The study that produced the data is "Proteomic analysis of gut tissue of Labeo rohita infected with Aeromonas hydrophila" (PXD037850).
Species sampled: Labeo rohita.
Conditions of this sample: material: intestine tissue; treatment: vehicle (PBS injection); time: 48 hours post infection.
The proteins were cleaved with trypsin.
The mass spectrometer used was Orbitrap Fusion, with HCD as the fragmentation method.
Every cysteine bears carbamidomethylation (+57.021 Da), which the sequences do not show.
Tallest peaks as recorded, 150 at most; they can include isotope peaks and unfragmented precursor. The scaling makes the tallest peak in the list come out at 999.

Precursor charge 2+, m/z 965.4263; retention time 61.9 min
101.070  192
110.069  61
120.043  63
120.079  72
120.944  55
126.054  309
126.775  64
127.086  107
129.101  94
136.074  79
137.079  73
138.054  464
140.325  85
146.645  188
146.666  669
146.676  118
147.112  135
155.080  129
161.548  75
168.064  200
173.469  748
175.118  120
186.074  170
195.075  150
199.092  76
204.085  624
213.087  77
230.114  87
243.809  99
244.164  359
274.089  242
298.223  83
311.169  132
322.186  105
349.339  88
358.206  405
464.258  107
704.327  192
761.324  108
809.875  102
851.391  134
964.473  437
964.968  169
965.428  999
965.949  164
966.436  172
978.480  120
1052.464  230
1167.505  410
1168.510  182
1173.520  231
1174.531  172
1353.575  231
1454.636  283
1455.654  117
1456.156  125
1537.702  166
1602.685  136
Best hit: ISQM[Oxidation]TWDSNFCSVNPK 99%
Modified residues: oxidation on M4
Molecular formula: C82H124N22O28S2
Theoretical neutral mass: 1928.8397 Da
Error: -0.8 ppm
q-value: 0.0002
Stretches of unproven order: I1-M4, S8-N9, C11-V13
Fragment annotation: 1167.505 = y10; 358.206 = y3; 244.164 = y2; 1454.636 = y12; 1353.575 = y11; 1052.464 = y9; 704.327 = y6; 101.070 = Q immonium; 1168.510 = y10 13C; 147.112 = y1; 851.391 = y7; 311.169 = b3-H2O; 129.101 = y1-H2O; 120.079 = F immonium